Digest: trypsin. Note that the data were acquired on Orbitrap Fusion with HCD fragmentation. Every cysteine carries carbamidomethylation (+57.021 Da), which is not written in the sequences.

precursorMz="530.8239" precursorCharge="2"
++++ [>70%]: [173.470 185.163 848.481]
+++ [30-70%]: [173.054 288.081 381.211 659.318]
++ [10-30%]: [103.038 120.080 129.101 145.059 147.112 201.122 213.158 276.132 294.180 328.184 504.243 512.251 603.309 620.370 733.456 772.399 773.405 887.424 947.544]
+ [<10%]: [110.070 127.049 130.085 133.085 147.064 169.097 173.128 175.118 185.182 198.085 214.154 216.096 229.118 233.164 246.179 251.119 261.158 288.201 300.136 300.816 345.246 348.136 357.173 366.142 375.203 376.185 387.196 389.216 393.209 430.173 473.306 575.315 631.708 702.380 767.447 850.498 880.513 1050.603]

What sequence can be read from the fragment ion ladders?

Since the precursor at m/z 530.8239 has charge 2+, its neutral mass is 1059.633 Da.

y ions, from the C-terminus, starting at water plus a proton (19.018):
y1 147.112: +128.094 = K
y2 246.179: +99.067 = V
y3 345.246: +99.067 = V
y4 473.306: +128.060 = Q
y5 620.370: +147.064 = F
y6 733.456: +113.086 = L/I
y7 848.481: +115.025 = D
y8 947.544: +99.063 = V
From the final y ion to the whole peptide (MH+): 113.10 = L/I

Take a proton (1.007) as the start and read the b series from the N-terminus:
b2 213.158: +212.151 = possibly L/I + V (order not shown)
b3 328.184: +115.026 = D

The peptide LVDIFQVVK is the match, with a theoretical mass of 1059.633 Da. Telling L from I takes more than these masses.

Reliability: 0.99
Peaks accounted for:
ion	m/z
a2	185.16
y7	848.48
y1	147.11
immonium F	120.08
b2	213.16
b3	328.18
y1-H2O	129.10
y5	620.37
internal-DIFQ	504.24
y8	947.54
y6	733.46
y1-NH3	130.09
y3	345.25
internal-DIF	376.19
y2	246.18
y4	473.31
internal-IFQ	389.22
Probably co-isolated: DGDLFMSFK, 2+, precursor 530.24. Ions: b2 173.05, b3 288.08, y2 294.18, y3 381.21, y4 512.25, y5 659.32, y6 772.40, y7 887.42